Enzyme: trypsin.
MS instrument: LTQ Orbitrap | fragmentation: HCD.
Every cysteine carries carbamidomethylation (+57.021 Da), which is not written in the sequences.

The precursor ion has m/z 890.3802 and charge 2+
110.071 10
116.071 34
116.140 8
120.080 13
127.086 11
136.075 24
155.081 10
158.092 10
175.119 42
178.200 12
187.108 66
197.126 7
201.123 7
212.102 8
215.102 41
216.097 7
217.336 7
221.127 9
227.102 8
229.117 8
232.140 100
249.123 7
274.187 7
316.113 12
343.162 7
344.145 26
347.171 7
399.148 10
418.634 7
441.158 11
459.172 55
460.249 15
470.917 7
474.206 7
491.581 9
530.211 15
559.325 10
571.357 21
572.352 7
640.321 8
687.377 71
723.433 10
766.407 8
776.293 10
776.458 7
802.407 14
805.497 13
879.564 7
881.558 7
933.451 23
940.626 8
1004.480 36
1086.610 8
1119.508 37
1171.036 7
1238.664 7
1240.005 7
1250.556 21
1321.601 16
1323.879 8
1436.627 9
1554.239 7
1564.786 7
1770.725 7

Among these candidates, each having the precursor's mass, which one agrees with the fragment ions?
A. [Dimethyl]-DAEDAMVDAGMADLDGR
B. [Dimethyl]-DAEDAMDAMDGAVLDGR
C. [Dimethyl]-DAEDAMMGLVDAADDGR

(B)

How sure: 0.90
Fragment assignments: 116.071 (a_1); 158.092 (y_1-NH3); 175.119 (y_1); 187.108 (a_2); 201.123 (int. LD-CO); 215.102 (b_2); 229.117 (int. LD); 232.140 (y_2); 316.113 (int. AED); 343.162 (int. DGAV); 344.145 (b_3); 347.171 (y_3); 441.158 (b_4-H2O); 459.172 (b_4); 460.249 (y_4); 530.211 (b_5); 559.325 (y_5); 687.377 (y_7); 802.407 (y_8); 933.451 (y_9); 1004.480 (y_10); 1119.508 (y_11); 1250.556 (y_12); 1321.601 (y_13); 1436.627 (y_14)